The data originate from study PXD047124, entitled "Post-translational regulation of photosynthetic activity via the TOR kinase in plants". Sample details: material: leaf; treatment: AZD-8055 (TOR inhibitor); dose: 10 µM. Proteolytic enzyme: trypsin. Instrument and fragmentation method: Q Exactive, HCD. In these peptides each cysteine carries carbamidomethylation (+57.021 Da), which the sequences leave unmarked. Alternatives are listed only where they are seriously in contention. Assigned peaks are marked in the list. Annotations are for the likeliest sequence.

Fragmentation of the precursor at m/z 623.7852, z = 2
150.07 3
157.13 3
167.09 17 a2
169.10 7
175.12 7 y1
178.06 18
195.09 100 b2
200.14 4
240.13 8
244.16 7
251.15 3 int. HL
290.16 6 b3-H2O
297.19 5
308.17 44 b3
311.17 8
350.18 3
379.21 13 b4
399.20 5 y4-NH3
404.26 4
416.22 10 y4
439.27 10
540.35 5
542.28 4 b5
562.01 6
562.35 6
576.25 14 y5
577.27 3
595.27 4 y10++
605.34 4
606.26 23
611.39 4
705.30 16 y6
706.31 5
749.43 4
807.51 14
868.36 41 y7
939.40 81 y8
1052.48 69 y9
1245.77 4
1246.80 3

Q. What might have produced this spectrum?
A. GHLAYECPSGR
Estimated confidence: very strong